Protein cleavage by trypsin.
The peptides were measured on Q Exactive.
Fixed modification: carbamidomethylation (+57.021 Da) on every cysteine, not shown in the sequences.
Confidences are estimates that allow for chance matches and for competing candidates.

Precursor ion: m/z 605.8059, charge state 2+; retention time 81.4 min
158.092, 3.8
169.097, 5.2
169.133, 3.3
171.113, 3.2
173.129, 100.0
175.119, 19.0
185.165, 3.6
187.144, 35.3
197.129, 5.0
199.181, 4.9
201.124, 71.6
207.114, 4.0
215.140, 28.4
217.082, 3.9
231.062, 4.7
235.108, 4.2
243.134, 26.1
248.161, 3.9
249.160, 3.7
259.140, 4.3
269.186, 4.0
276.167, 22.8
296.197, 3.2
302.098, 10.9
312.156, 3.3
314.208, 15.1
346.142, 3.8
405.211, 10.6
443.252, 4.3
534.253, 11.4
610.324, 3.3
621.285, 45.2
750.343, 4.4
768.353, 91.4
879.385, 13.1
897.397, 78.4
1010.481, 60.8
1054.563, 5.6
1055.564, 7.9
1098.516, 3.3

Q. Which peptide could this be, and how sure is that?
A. SLIEFSEETR
Assignment confidence: near certain

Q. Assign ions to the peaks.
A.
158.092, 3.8 y1-NH3
169.097, 5.2 ?
169.133, 3.3 ?
171.113, 3.2 ?
173.129, 100.0 a2
175.119, 19.0 y1
185.165, 3.6 ?
187.144, 35.3 ?
197.129, 5.0 ?
199.181, 4.9 ?
201.124, 71.6 b2
207.114, 4.0 FS-CO internal
215.140, 28.4 IE-CO internal
217.082, 3.9 SE internal
231.062, 4.7 ?
235.108, 4.2 FS internal
243.134, 26.1 IE internal
248.161, 3.9 ?
249.160, 3.7 ?
259.140, 4.3 y2-NH3
269.186, 4.0 ?
276.167, 22.8 y2
296.197, 3.2 b3-H2O
302.098, 10.9 ?
312.156, 3.3 ?
314.208, 15.1 b3
346.142, 3.8 ?
405.211, 10.6 y3
443.252, 4.3 b4
534.253, 11.4 y4
610.324, 3.3 ?
621.285, 45.2 y5
750.343, 4.4 y6-H2O
768.353, 91.4 y6
879.385, 13.1 y7-H2O
897.397, 78.4 y7
1010.481, 60.8 y8
1054.563, 5.6 ?
1055.564, 7.9 ?
1098.516, 3.3 ?